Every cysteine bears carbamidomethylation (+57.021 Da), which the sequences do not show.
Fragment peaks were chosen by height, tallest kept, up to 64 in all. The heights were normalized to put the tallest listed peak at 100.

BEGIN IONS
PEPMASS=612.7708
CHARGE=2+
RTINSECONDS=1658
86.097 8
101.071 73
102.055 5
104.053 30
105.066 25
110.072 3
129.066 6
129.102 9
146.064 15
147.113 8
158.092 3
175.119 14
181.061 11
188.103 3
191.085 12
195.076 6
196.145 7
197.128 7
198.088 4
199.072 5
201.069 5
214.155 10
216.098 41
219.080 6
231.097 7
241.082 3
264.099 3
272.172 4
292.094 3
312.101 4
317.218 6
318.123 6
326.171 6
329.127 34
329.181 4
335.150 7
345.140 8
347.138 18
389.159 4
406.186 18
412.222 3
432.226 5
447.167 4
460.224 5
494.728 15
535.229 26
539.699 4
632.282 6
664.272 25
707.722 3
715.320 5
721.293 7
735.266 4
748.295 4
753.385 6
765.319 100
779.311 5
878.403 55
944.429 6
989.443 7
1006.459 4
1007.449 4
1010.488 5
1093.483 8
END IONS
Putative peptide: MSQITEEACR - almost certain
PTMs: only the fixed ones
Theoretical neutral mass: 1223.5275 Da
Mass error: -0.3 ppm
Matched intensity: 72%
Backbone bonds with an ion: 8 of 9
From protein: Zgc:162297 (zgc:162297, A0A8P4G5M6)
Protein positions: 33-42
Taxon: Dicentrarchus labrax
Precursor neutral mass: 1223.527 Da
Order not fixed by the main ion series: M1-S2
Explained peaks: 86.097 is imm. L/I | 101.071 is imm. Q | 102.055 is imm. E | 104.053 is imm. M | 158.092 is y1-NH3 | 175.119 is y1 | 188.103 is SQ-CO internal | 191.085 is a2 | 198.088 is SQ-H2O internal | 201.069 is b2-H2O | 216.098 is SQ internal | 219.080 is b2 | 231.097 is TE internal | 318.123 is y2-NH3 | 329.127 is b3-H2O | 329.181 is SQI internal | 335.150 is y2 | 347.138 is b3 | 389.159 is y3-NH3 | 406.186 is y3 | 432.226 is a4 | 460.224 is b4 | 494.728 is y8-H2O++ | 535.229 is y4 | 664.272 is y5 | 748.295 is y6-NH3 | 765.319 is y6 | 878.403 is y7 | 989.443 is y8-NH3 | 1006.459 is y8

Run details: The sample analysed here came from Dicentrarchus labrax. Sample details: material: liver; time: 85 days of feeding. Proteins were digested with trypsin. The spectra were recorded on Q Exactive.